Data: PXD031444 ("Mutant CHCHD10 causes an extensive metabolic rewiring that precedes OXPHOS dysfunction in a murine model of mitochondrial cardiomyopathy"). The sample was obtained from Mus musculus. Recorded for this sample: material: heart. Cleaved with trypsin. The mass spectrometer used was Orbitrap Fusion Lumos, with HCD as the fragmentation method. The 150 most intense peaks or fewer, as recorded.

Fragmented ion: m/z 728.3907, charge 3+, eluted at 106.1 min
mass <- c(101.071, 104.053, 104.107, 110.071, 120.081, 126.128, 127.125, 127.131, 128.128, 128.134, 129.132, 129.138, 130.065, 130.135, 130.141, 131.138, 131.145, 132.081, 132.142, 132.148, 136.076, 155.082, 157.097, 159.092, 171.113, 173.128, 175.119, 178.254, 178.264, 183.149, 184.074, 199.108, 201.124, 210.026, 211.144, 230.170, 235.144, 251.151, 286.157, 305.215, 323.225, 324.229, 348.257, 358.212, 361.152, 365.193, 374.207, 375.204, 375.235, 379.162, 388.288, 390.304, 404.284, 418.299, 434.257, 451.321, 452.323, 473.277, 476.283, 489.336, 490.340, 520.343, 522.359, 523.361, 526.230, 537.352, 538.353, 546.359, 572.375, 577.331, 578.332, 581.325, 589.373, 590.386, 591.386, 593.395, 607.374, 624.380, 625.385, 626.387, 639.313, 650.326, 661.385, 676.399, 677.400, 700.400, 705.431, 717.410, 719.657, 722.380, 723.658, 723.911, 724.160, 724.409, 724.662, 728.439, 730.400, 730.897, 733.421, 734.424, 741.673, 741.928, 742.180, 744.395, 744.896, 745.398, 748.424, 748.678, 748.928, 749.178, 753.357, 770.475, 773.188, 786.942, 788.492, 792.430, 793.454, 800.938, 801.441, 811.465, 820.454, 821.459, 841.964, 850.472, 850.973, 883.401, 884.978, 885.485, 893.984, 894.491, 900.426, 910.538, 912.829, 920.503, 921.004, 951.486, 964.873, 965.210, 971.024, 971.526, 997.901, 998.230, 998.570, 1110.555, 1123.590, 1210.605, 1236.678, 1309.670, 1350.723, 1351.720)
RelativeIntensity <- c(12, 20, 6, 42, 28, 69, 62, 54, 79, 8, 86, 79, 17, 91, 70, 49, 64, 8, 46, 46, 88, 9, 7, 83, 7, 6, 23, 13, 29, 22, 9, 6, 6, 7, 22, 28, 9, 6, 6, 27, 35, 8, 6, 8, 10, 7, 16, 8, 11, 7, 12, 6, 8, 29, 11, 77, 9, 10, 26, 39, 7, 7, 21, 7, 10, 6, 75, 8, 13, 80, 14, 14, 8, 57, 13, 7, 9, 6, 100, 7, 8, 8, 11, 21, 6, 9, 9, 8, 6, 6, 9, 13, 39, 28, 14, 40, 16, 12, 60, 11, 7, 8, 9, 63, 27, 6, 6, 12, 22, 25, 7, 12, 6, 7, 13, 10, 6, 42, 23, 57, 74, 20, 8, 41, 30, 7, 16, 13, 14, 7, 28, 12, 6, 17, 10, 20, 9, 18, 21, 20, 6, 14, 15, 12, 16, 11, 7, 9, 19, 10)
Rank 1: YSQFINFPIYVWSSK[TMTpro] [99%]
Mods: a TMTpro tag on K15
Explained intensity: 46%
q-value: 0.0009
Organism: Mus musculus
Measured neutral mass: 2182.150 Da
Order not fixed by the main ion series: Y1-Q3, P8-I9
Matched peaks:
y_3	625.385
tag reporter	130.135
immonium Y	136.076
tag reporter	129.132
immonium W	159.092
tag reporter	128.128
tag reporter	129.138
y_1	451.321
y_2	538.353
tag reporter	130.141
tag reporter	126.128
tag reporter	131.145
tag reporter	127.125
y_4	811.465
tag reporter	127.131
tag reporter	131.138
tag reporter	132.142
tag reporter	132.148
immonium F	120.081
b_7	900.426
whole tag	305.215
PIY internal	374.207
y_5	910.538
b_9	1110.555
immonium Q	101.071
b_4	526.230
b_3-H2O	361.152
PIYV internal	473.277
y_3-H2O	607.374
y_1 isotope	452.323
FPI internal	358.212
b_5	639.313
tag reporter	128.134
FIN internal	375.204
y_2-H2O	520.343
y_3 isotope	626.387
b_6	753.357
b_7-NH3	883.401
b_3	379.162
y_4-H2O	793.454
precursor-H2O+++	722.380